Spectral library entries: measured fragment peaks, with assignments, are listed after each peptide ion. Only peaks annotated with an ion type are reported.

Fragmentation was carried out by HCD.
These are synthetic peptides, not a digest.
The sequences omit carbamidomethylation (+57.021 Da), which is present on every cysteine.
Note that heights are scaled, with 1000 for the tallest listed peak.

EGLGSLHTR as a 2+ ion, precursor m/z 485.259
110.0711[15] "H immonium"
169.0607[12] "b2-H2O"
175.1189[34] "y1"
187.0712[64] "b2"
272.1599[11] "a3"
276.1666[62] "y2"
282.1438[30] "b3-H2O"
300.1548[22] "b3"
307.1743[20] "y5^2+"
335.6847[81] "y6^2+"
339.1657[21] "b4-H2O"
392.2271[90] "y7^2+"
411.7318[10] "y8-H2O^2+"
413.2251[99] "y3"
420.7377[91] "y8^2+"
426.1990[20] "b5-H2O"
476.2537[1000] "precursor-H2O^2+"
526.3094[56] "y4"
613.3414[64] "y5"
670.3624[224] "y6"
694.3510[14] "b7"
777.3839[10] "b8-H2O"
783.4414[23] "y7"
840.4680[18] "y8"
Probability: 99%

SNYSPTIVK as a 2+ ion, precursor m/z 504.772
129.1023[53] "y1-H2O"
130.0863[59] "y1-NH3"
136.0758[236] "Y immonium"
147.1129[149] "y1"
174.0873[114] "a2"
181.0971[47] "internal-PT-H2O"
184.0719[31] "b2-H2O"
185.0556[222] "b2-NH3"
199.1077[59] "internal-PT"
202.0822[831] "b2"
223.1074[62] "internal-YS-CO"
246.1813[164] "y2"
250.1181[60] "internal-NY-CO"
251.1015[56] "internal-YS"
268.1292[28] "internal-SPT-H2O"
278.1135[28] "internal-NY"
279.1866[55] "y5^2+"
286.1389[29] "internal-SPT"
294.1812[111] "internal-PTI-H2O"
312.1916[145] "internal-PTI"
348.1191[104] "b3-NH3"
359.2654[103] "y3"
365.1447[91] "b3"
399.2244[77] "internal-SPTI"
411.2601[106] "internal-PTIV"
435.1508[111] "b4-NH3"
449.2011[27] "internal-YSPT"
460.3131[59] "y4"
539.3539[50] "y5-H2O"
557.3655[1000] "y5"
626.3902[41] "y6-H2O"
644.3979[641] "y6"
789.4539[55] "y7-H2O"
807.4611[660] "y7"
904.4844[40] "y8-NH3"
Probability: 99%

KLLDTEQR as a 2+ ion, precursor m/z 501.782
129.1135[54] "R immonium"
175.1195[71] "y1"
225.1599[45] "b2-NH3"
242.1856[234] "b2"
303.1772[382] "y2"
337.2623[42] "b3-H2O"
355.2703[103] "b3"
432.2160[60] "y3"
470.2967[159] "b4"
492.7841[402] "precursor-H2O^2+"
533.2692[346] "y4"
648.2930[309] "y5"
700.3881[250] "b6"
761.3795[1000] "y6"
828.4477[36] "b7"
874.4665[861] "y7"
Probability: 99%